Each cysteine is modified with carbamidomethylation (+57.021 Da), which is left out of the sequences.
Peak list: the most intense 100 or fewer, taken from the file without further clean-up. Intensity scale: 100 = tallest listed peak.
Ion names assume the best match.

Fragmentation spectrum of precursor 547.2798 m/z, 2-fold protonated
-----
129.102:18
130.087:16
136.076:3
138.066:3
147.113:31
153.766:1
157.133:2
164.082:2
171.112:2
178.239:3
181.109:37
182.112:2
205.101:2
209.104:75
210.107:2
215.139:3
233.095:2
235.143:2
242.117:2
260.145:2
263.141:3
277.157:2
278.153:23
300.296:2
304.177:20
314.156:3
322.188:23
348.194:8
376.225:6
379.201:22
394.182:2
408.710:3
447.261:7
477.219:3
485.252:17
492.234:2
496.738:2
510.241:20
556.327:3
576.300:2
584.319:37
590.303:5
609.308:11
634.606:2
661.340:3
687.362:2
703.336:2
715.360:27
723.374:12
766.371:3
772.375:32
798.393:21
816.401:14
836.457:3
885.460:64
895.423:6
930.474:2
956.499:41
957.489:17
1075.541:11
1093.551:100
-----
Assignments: y1 at 147.113 | y2 at 278.153 | y3 at 379.201 | y4 at 510.241 | y5 at 609.308 | y6 at 772.375 | y7 at 885.460 | y8 at 956.499 | b2 at 209.104 | b3 at 322.188 | b4 at 485.252 | b5 at 584.319 | b6 at 715.360 | b7 at 816.401 | b7 2+ at 408.710 | y1-H2O at 129.102 | y1-NH3 at 130.087 | y2-H2O at 260.145 | y4-H2O at 492.234 | b3-H2O at 304.177 | b7-H2O at 798.393 | a2 at 181.109 | a5 at 556.327 | a6 at 687.362 | precursor at 1093.551 | internal MT-CO at 205.101 | internal MT at 233.095 | internal YV-CO at 235.143 | internal YV at 263.141 | internal IY at 277.157 | internal AIY at 348.194 | internal IYV at 376.225 | internal YVM at 394.182 | internal AIYV at 447.261 | imm(Y) at 136.076 | a2 isotope at 182.112 | b2 isotope at 210.107
Shortlist: {"HAIYVMTMK": "99%"}
Molecular formula: C49H80N12O12S2
Theoretical neutral mass: 1092.5460 Da
Backbone bonds with an ion: 8 of 8
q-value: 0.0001
Measured neutral mass: 1092.545 Da
Order taken from the database: none

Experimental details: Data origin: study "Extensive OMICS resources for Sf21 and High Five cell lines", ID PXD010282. Species listed for the study: Spodoptera frugiperda and Trichoplusia ni. The sample: strain: High Five; material: cells; extract: tryptic peptides, high pH reversed-phase prefractionated; method: MaxQuant Andromeda peak list, HCD FTMS. The protease used was trypsin. Fragment peaks have been charge-reduced to 1+ wherever their charge could be determined.